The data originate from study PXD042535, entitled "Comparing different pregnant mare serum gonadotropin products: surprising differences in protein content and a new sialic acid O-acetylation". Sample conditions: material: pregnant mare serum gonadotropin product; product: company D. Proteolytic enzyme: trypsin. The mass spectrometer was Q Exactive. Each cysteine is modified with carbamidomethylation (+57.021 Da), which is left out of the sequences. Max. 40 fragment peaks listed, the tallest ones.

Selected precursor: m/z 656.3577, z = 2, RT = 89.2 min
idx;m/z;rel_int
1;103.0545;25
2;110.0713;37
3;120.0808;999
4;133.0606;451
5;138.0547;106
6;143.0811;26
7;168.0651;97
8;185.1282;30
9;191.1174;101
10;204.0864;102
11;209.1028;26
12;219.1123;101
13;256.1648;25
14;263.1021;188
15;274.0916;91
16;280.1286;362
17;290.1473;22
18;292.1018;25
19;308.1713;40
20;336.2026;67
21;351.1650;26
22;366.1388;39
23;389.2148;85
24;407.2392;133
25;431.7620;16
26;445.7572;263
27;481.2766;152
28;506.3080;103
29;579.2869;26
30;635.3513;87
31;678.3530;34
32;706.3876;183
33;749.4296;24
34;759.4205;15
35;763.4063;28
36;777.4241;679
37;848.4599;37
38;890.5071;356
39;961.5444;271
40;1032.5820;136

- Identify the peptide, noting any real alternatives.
  1. VVHAVEAALAAFN (99%)

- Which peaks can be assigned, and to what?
  133.0606 (y1), 280.1286 (y2), 351.1650 (y3), 336.2026 (b3), 407.2392 (b4), 506.3080 (b5), 635.3513 (b6), 706.3876 (b7), 777.4241 (b8), 389.2148 (b8++), 890.5071 (b9), 445.7572 (b9++), 961.5444 (b10), 481.2766 (b10++), 1032.5820 (b11), 263.1021 (y2-NH3), 759.4205 (b8-H2O), 749.4296 (a8), 143.0811 (int(AA)), 185.1282 (int(AL)), 191.1174 (int(AF-CO)), 209.1028 (int(HA)), 219.1123 (int(AF)), 256.1648 (int(AAL)), 290.1473 (int(AAF)), 308.1713 (int(VHA)), 110.0713 (imm H), 120.0808 (imm F)

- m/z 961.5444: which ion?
  At m/z 961.5444 the ion is b10, which denotes the first 10 residues (VVHAVEAALA), charge 1+.

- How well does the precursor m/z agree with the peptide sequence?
  The error is +2.0 ppm, given a calculated m/z of 656.3564.

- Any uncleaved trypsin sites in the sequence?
  It has none.